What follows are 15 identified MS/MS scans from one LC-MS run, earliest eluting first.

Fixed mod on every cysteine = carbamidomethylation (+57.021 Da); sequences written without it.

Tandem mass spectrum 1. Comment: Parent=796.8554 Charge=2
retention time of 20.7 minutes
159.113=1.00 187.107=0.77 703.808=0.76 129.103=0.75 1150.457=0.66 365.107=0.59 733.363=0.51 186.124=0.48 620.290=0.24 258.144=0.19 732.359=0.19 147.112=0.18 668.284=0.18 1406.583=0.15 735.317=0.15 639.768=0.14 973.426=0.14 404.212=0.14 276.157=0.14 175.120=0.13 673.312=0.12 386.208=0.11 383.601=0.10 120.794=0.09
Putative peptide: SVAGKDDNADTDQEK
Conf.: 99%
Next best: none
Modifications: none; Explained intensity: 80%; Taxon: Mus musculus
Annotated peaks: y(1) = 147.11; y(2) = 276.16; y(3) = 404.21; y(5) = 620.29; y(6) = 735.32; y(10) = 1150.46; y(11)^2+ = 639.77; y(12)^2+ = 668.28; y(13) = 1406.58; y(13)^2+ = 703.81; b(2) = 187.11; b(3) = 258.14; b(7) = 673.31; b(10) = 973.43; y(1)-H2O = 129.10; y(3)-H2O = 386.21; a(2) = 159.11; internal GK = 186.12

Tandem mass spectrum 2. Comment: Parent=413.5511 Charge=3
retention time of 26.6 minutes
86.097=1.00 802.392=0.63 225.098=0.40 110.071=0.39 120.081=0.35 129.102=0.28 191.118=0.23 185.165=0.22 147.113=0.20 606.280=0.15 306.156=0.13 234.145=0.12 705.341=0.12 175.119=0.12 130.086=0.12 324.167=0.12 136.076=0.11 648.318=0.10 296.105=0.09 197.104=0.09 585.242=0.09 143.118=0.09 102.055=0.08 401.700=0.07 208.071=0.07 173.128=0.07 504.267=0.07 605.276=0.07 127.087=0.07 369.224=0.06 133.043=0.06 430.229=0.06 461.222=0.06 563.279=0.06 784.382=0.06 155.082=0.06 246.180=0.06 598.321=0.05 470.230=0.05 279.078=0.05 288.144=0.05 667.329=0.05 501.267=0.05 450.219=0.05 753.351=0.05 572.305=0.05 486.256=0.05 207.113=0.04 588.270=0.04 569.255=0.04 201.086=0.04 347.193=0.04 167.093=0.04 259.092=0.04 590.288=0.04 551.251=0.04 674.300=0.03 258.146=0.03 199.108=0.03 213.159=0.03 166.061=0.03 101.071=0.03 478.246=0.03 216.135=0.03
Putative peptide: IVSHPGPTSESK
Conf.: 99%
Next best: none
Modifications: none; Explained intensity: 64%; Taxon: Mus musculus
Annotated peaks: y(1) = 147.11; y(2) = 234.15; y(4) = 450.22; y(6) = 648.32; y(7) = 705.34; y(8) = 802.39; y(8)^2+ = 401.70; y(9)^2+ = 470.23; y(11)^2+ = 563.28; b(2) = 213.16; y(1)-H2O = 129.10; y(1)-NH3 = 130.09; y(2)-H2O = 216.14; y(8)-H2O = 784.38; y(9)-H2O^2+ = 461.22; a(2) = 185.17; internal PG-CO = 127.09; internal PG = 155.08; internal SH-CO = 197.10; internal PT = 199.11; internal SH = 225.10; internal VSH-H2O = 306.16; internal VSH = 324.17; internal PGPTSE = 569.26; L/I immonium = 86.10; E immonium = 102.06; H immonium = 110.07

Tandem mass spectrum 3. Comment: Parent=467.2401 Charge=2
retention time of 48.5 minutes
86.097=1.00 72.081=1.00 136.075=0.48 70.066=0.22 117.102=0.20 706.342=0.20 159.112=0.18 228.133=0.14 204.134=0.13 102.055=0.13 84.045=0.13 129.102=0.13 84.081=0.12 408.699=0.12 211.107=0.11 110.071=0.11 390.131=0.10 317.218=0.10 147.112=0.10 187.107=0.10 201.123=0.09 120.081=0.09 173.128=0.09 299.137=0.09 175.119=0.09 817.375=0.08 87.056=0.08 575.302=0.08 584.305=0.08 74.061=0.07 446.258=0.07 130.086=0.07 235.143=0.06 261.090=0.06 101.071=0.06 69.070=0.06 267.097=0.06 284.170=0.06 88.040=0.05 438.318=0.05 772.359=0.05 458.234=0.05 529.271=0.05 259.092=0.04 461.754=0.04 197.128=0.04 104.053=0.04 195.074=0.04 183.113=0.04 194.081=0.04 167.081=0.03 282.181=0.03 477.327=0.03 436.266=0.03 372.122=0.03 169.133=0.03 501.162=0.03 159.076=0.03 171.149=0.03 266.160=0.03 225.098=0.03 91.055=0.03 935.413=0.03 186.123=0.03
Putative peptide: VQMEELGK
Conf.: 99%
Next best: none
Modifications: none; Explained intensity: 60%; Taxon: Mus musculus
Annotated peaks: y(1) = 147.11; y(2) = 204.13; y(3) = 317.22; y(4) = 446.26; y(5) = 575.30; y(6) = 706.34; b(2) = 228.13; y(1)-H2O = 129.10; y(1)-NH3 = 130.09; y(2)-H2O = 186.12; y(2)-NH3 = 187.11; y(7)-NH3 = 817.38; y(7)-H2O^2+ = 408.70; b(2)-NH3 = 211.11; p-H2O^2+ = 458.23; internal EE = 259.09; internal ME = 261.09; internal MEE-H2O = 372.12; internal MEE = 390.13; V immonium = 72.08; E-H2O immonium = 84.05; K-NH3 immonium = 84.08; L/I immonium = 86.10; Q immonium = 101.07; E immonium = 102.06; M immonium = 104.05

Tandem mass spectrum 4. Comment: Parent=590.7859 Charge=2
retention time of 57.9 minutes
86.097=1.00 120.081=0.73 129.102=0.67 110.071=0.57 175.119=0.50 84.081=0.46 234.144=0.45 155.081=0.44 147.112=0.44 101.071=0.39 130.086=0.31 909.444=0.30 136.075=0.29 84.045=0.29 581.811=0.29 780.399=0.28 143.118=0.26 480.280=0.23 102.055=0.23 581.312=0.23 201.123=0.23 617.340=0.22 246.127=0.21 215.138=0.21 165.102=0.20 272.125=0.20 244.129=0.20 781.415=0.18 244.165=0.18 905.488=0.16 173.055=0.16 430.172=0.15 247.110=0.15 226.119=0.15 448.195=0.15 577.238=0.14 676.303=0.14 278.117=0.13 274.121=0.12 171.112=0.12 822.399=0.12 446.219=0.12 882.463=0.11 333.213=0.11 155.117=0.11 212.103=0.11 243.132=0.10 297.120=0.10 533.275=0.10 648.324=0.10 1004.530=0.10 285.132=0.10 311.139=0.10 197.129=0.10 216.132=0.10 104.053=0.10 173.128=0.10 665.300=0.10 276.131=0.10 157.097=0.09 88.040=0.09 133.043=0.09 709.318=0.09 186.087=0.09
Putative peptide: DGVEYHFVSK
Conf.: 99%
Next best: none
Modifications: none; Explained intensity: 49%; Taxon: Mus musculus
Annotated peaks: y(1) = 147.11; y(2) = 234.14; y(3) = 333.21; y(4) = 480.28; y(5) = 617.34; y(6) = 780.40; y(7) = 909.44; y(9)^2+ = 533.28; b(2) = 173.06; b(3) = 272.13; y(1)-H2O = 129.10; y(1)-NH3 = 130.09; y(2)-H2O = 216.13; y(7)-H2O^2+ = 446.22; a(1) = 88.04; a(3) = 244.13; internal EYH = 430.17; internal YHF = 448.20; internal EYHF = 577.24; E-H2O immonium = 84.05; K-NH3 immonium = 84.08; E immonium = 102.06; H immonium = 110.07; F immonium = 120.08; Y immonium = 136.08

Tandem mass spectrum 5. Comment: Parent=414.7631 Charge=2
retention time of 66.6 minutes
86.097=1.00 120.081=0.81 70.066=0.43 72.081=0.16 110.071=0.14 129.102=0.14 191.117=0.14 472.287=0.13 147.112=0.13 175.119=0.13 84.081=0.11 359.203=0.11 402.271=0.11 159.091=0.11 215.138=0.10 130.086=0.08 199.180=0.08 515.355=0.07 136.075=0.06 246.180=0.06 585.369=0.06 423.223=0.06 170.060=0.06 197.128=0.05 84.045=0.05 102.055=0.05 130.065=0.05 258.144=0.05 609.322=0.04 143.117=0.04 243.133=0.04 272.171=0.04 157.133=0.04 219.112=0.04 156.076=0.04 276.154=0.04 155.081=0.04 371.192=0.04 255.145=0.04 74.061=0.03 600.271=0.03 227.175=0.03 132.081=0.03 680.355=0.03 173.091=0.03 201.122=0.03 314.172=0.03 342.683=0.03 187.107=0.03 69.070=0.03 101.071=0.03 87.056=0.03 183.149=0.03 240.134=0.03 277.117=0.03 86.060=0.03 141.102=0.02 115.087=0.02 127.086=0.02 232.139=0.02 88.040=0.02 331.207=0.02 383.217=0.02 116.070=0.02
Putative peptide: EAIIGVVK
Conf.: 90%
Next best: none
Modifications: none; Explained intensity: 36%; Taxon: Mus musculus
Annotated peaks: y(1) = 147.11; y(2) = 246.18; y(4) = 402.27; y(5) = 515.36; b(3) = 314.17; y(1)-H2O = 129.10; y(1)-NH3 = 130.09; a(1) = 102.06; a(2) = 173.09; V immonium = 72.08; E-H2O immonium = 84.05; K-NH3 immonium = 84.08; L/I immonium = 86.10

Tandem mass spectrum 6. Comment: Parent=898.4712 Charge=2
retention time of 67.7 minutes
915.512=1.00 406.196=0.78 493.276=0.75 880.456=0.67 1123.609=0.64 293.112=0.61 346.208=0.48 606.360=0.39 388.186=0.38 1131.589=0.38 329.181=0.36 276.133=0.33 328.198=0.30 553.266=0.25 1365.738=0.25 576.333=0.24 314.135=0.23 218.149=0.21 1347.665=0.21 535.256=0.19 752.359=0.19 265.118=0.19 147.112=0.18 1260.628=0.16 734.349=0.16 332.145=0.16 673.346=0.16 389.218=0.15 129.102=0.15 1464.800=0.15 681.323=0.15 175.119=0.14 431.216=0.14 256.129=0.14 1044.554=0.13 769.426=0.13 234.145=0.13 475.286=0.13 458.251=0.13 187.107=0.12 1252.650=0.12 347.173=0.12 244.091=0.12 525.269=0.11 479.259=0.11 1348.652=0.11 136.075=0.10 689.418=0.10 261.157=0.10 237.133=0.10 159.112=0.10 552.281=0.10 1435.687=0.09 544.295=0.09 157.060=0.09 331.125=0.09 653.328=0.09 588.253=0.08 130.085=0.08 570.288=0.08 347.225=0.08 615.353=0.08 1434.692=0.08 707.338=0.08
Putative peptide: GHHVLEPPVITEQSPR
Conf.: 90%
Next best: none
Modifications: none; Explained intensity: 15%
Annotated peaks: y(1) = 175.12; y(10) = 1123.61; y(11) = 1252.65; y(12) = 1365.74; y(13) = 1464.80; b(3) = 332.15; b(4) = 431.22; b(5) = 544.30; b(6) = 673.35; b(3)-H2O = 314.14
Looks chimeric with: VSSSSSESEPELTQLSK (2+), giving y(1) = 147.11; b(2) = 187.11; y(2) = 234.15; y(4) = 475.29; y(5) = 576.33; y(6) = 689.42; y(8) = 915.51; y(9) = 1044.55; y(10) = 1131.59; y(11) = 1260.63; y(12) = 1347.67; y(13) = 1434.69

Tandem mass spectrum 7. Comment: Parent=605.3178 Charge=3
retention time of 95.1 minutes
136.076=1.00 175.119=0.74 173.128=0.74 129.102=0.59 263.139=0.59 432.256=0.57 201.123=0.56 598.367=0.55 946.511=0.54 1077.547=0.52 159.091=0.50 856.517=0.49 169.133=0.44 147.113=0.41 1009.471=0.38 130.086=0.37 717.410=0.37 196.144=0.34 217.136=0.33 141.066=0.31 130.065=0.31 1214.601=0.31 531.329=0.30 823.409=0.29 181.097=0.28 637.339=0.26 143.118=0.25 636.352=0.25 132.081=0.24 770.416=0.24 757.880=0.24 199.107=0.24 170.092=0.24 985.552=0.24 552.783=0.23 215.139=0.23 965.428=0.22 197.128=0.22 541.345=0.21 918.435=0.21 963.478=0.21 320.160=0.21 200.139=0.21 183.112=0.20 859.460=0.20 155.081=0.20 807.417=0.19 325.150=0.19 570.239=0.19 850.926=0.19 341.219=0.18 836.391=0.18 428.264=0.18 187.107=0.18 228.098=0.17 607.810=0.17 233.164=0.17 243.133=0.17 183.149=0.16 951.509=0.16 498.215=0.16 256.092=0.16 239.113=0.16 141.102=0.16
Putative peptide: LSVAQTHMTQWVGTVR
Conf.: 99%
Next best: none
Modifications: none; Explained intensity: 32%; Taxon: Mus musculus
Annotated peaks: y(1) = 175.12; y(4) = 432.26; y(5) = 531.33; y(6) = 717.41; y(8) = 946.51; y(9) = 1077.55; y(10) = 1214.60; y(10)^2+ = 607.81; y(13)^2+ = 757.88; y(14)^2+ = 807.42; y(15)^2+ = 850.93; b(2) = 201.12; b(2)-H2O = 183.11; a(2) = 173.13; internal QTHM = 498.22; W immonium = 159.09

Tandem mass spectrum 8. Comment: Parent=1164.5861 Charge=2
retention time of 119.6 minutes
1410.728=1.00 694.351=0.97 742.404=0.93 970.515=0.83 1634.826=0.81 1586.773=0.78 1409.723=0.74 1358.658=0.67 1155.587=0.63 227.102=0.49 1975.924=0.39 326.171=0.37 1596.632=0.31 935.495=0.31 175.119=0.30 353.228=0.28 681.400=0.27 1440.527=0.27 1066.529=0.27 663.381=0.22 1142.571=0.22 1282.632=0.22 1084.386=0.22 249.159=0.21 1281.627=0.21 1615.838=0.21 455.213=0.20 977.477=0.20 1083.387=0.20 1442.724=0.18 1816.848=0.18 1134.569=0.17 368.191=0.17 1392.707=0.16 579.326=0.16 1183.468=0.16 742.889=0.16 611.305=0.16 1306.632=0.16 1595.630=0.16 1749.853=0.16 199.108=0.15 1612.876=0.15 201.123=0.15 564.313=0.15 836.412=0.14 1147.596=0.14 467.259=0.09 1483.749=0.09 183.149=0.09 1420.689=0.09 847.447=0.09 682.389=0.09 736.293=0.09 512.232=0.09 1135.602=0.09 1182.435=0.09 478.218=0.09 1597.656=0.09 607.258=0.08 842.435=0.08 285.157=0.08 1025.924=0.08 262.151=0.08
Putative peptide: VPRPEDTLTYADLDMVHLSR
Conf.: 99%
Next best: none
Modifications: none; Explained intensity: 49%
Annotated peaks: y(1) = 175.12; y(2) = 262.15; y(6) = 742.40; y(8) = 970.52; y(12) = 1420.69; y(14) = 1634.83; y(15) = 1749.85; y(17) = 1975.92; y(18)^2+ = 1066.53; b(3) = 353.23; b(5) = 579.33; b(6) = 694.35; b(12) = 1358.66; b(14) = 1586.77; b(17)^2+ = 977.48; p-H2O^2+ = 1155.59; internal PE-CO = 199.11; internal LS = 201.12; internal PE = 227.10

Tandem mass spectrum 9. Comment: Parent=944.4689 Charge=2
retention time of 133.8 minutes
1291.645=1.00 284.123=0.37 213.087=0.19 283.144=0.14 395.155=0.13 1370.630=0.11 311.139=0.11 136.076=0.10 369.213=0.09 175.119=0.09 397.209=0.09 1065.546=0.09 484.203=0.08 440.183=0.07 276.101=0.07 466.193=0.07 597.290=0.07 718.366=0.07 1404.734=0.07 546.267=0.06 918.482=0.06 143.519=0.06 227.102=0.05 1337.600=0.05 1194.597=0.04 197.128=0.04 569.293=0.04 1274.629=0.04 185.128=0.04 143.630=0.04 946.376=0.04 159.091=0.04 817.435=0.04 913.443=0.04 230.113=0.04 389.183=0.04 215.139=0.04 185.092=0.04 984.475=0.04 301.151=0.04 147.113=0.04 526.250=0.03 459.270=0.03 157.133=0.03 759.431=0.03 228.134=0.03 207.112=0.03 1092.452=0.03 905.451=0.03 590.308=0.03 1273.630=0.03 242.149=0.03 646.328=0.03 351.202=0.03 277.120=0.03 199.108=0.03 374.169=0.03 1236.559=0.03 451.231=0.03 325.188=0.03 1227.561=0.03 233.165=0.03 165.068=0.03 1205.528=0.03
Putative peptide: EAPDALPEFTVQMGNLR
Conf.: 99%
Next best: none
Modifications: none; Explained intensity: 64%; Taxon: Mus musculus
Annotated peaks: y(1) = 175.12; y(4) = 459.27; y(5) = 590.31; y(6) = 718.37; y(7) = 817.44; y(8) = 918.48; y(9) = 1065.55; y(10) = 1194.60; y(11) = 1291.65; y(11)^2+ = 646.33; y(12) = 1404.73; b(5) = 484.20; b(6) = 597.29; y(8)-NH3^2+ = 451.23; y(11)-H2O = 1273.63; y(11)-NH3 = 1274.63; b(4)-H2O = 395.16; b(5)-H2O = 466.19; a(6) = 569.29; internal AL-CO = 157.13; internal PD-CO = 185.09; internal AL = 185.13; internal PE-CO = 199.11; internal PD = 213.09; internal PE = 227.10; internal VQ = 228.13; internal EF = 277.12; internal APD = 284.12; internal PEF = 374.17; internal PDAL = 397.21

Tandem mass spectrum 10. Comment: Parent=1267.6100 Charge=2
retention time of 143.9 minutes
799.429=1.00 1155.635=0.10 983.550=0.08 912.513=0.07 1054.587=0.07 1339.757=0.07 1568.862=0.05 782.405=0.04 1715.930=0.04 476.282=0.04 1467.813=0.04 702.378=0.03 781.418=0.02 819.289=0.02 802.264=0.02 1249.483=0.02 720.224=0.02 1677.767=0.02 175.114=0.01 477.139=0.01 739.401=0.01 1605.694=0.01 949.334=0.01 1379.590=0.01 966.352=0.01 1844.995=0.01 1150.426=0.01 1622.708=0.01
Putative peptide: VNCSDNEFTQALTAAIPPESLTR
Conf.: 99%
Next best: none
Modifications: only the fixed ones; Explained intensity: 96%; Taxon: Mus musculus
Annotated peaks: y(4) = 476.28; y(6) = 702.38; y(7) = 799.43; y(8) = 912.51; y(9) = 983.55; y(10) = 1054.59; y(11) = 1155.64; y(13) = 1339.76; y(14) = 1467.81; y(15) = 1568.86; y(16) = 1715.93; b(7) = 819.29; b(8) = 966.35; b(12) = 1379.59; b(15) = 1622.71; y(7)-H2O = 781.42; y(7)-NH3 = 782.41; b(7)-NH3 = 802.26; b(8)-NH3 = 949.33; b(11)-NH3 = 1249.48; b(15)-NH3 = 1605.69; internal NCSD = 477.14

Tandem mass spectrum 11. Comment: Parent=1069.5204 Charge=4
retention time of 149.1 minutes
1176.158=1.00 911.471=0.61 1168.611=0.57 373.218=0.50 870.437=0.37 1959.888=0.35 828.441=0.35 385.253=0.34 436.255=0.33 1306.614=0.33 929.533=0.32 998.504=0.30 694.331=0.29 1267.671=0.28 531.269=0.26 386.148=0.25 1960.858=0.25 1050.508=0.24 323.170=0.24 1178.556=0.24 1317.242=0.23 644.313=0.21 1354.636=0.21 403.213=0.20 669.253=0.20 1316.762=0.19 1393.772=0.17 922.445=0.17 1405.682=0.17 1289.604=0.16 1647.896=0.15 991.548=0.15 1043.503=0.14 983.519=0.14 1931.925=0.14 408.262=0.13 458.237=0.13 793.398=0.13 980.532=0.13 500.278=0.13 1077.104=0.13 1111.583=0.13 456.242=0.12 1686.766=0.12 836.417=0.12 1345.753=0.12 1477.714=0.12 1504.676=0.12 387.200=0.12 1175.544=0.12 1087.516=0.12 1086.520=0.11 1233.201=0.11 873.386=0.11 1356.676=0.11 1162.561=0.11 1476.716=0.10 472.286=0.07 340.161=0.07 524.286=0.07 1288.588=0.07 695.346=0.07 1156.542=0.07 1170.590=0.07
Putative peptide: VNEDTMEPLRDSEGLCIPCQPGEPGLLVGQINQQDPLR
Conf.: 90%
Next best: none
Modifications: only the fixed ones; Explained intensity: 24%; Taxon: Mus musculus
Annotated peaks: y(3) = 385.25; y(4) = 500.28; y(7) = 870.44; y(8) = 983.52; y(9) = 1111.58; y(10) = 1168.61; y(11) = 1267.67; y(15) = 1647.90; y(36)^3+ = 1354.64; b(15) = 1686.77; b(17) = 1959.89; b(27)^2+ = 1504.68; internal PCQ = 386.15

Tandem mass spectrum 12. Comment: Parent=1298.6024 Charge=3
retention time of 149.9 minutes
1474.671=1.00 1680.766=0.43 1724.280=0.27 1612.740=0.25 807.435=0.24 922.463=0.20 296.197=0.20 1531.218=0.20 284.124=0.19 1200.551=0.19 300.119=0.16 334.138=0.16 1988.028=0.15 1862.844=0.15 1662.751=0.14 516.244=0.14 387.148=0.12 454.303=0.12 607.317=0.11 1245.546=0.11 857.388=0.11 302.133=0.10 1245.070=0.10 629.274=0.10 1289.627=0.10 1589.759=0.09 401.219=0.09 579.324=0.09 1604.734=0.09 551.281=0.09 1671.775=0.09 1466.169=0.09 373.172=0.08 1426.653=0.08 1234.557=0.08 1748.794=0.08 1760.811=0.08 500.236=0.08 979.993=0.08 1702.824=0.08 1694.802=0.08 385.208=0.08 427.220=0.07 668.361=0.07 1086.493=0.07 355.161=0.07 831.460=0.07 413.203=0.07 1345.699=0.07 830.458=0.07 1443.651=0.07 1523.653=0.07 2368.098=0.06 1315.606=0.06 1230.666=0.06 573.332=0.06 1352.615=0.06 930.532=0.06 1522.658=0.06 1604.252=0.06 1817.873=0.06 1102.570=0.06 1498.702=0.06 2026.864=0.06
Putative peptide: EFGISPSDIPFSQGGGSRPDLSPSYDYDDFSPSITR
Conf.: 90%
Next best: none
Modifications: none; Explained intensity: 51%; Taxon: Mus musculus
Annotated peaks: y(5) = 573.33; y(7) = 807.44; y(8) = 922.46; y(10) = 1200.55; y(11) = 1315.61; y(14) = 1662.75; y(16) = 1862.84; y(23)^2+ = 1245.07; y(25)^2+ = 1352.62; y(27)^2+ = 1474.67; y(28)^2+ = 1531.22; y(31)^2+ = 1680.77; y(32)^2+ = 1724.28; b(3) = 334.14; y(27)-NH3^2+ = 1466.17; y(31)-H2O^2+ = 1671.78; b(5)-H2O = 516.24; internal PSD = 300.12; internal ISPS = 385.21; internal SPSD = 387.15; internal PSDI = 413.20

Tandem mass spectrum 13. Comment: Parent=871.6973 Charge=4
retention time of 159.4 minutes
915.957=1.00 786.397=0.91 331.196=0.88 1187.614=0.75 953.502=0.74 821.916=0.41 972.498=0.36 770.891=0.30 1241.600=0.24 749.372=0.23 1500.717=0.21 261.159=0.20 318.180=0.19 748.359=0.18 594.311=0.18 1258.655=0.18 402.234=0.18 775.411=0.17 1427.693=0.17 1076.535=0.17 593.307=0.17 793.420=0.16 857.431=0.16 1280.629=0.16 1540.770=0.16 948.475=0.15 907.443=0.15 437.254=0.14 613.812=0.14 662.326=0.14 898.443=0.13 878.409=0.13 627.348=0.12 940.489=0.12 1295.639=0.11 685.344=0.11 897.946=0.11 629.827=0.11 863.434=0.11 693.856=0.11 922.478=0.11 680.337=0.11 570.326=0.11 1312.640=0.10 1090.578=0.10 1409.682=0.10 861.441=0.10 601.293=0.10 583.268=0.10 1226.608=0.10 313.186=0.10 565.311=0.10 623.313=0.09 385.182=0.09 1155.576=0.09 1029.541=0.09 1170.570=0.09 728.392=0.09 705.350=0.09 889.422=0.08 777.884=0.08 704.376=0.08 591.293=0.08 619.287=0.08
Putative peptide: LFGFGASIFSQASNLISTAGQQAPHPQTGPAAPSK
Conf.: 99%
Next best: none
Modifications: none; Explained intensity: 73%; Taxon: Mus musculus
Annotated peaks: y(3) = 331.20; y(4) = 402.23; y(6) = 570.33; y(7) = 627.35; y(8) = 728.39; y(10) = 953.50; y(12) = 1187.61; y(12)^2+ = 594.31; y(13) = 1258.66; y(13)^2+ = 629.83; y(14)^2+ = 693.86; y(16)^2+ = 786.40; y(17)^2+ = 821.92; y(19)^2+ = 915.96; y(20)^2+ = 972.50; b(2) = 261.16; b(3) = 318.18; b(6) = 593.31; b(7) = 680.34; b(8) = 793.42; b(9) = 940.49; b(11) = 1155.58; b(12) = 1226.61; b(14) = 1427.69; b(15) = 1540.77; y(3)-H2O = 313.19; y(14)-NH3^2+ = 685.34; y(15)-NH3^2+ = 749.37; y(16)-NH3^2+ = 777.88; y(18)-H2O^2+ = 863.43; y(19)-NH3^2+ = 907.44; b(7)-H2O = 662.33; b(8)-H2O = 775.41; b(9)-H2O = 922.48; b(13)-H2O = 1295.64; b(14)-H2O = 1409.68; a(6) = 565.31; internal AGQQ = 385.18

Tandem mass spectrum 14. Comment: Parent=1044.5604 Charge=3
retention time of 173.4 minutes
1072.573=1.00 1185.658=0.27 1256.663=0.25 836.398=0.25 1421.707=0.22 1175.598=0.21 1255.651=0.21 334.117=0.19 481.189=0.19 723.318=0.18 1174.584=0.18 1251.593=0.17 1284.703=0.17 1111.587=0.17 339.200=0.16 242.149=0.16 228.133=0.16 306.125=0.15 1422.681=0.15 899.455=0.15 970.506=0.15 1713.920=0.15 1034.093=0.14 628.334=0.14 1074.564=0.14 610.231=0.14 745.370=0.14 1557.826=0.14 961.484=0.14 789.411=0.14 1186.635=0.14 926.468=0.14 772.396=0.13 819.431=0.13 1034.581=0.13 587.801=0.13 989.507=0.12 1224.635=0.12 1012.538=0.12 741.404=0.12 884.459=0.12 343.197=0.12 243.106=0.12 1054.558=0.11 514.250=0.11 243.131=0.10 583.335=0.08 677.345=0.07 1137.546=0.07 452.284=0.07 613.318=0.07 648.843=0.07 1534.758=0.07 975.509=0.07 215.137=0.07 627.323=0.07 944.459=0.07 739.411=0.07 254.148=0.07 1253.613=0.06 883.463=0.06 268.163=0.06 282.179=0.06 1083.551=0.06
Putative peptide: M[Oxidation]WFEILPGLAIMGVCLVIPGVSTAYIHK
Conf.: 90%
Next best: none
Modifications: oxidation on M1; Explained intensity: 46%; Taxon: Mus musculus
Annotated peaks: y(7) = 819.43; y(9) = 975.51; y(10) = 1072.57; y(11) = 1185.66; y(12) = 1284.70; y(14) = 1557.83; y(16) = 1713.92; b(2) = 334.12; b(3) = 481.19; b(4) = 610.23; b(5) = 723.32; b(6) = 836.40; b(10) = 1174.58; y(10)-H2O = 1054.56; y(18)-H2O^2+ = 970.51; b(6)-CH4SO = 772.40; b(8)-CH4SO = 926.47; a(2) = 306.13; internal GLA = 242.15; internal PGV = 254.15; internal LPG = 268.16; internal PGLA = 339.20; internal PGLAI = 452.28

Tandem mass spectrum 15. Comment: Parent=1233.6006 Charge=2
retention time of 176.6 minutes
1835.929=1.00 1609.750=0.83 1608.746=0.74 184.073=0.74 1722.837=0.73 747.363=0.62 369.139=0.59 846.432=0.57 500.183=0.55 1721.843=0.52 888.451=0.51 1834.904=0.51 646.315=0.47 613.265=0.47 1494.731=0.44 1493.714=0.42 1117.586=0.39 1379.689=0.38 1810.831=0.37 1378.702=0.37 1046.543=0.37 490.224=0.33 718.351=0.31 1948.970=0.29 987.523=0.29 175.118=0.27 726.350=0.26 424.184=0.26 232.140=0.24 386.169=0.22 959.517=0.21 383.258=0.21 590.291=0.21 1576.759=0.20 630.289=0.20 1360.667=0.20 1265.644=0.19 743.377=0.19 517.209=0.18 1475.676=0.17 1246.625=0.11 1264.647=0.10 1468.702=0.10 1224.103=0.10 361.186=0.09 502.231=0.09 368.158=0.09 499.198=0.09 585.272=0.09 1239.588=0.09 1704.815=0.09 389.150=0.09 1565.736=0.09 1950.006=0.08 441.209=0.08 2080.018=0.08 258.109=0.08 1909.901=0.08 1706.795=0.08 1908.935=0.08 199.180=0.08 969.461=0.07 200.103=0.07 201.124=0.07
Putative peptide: LLGDASVSFTDNCVVGIQANTER
Conf.: 99%
Next best: none
Modifications: only the fixed ones; Explained intensity: 16%
Annotated peaks: y(1) = 175.12; y(5) = 590.29; y(6) = 718.35; y(8) = 888.45; y(9) = 987.52; y(11) = 1246.63; y(12) = 1360.67; y(13) = 1475.68; y(14) = 1576.76; y(16) = 1810.83; y(17) = 1909.90; y(4)-NH3 = 502.23; y(15)-NH3 = 1706.80; a(2) = 199.18

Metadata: Species sampled: Mus musculus. Experimental condition: genotype: wild type. enzyme=trypsin. Measured on Q Exactive Plus (HCD).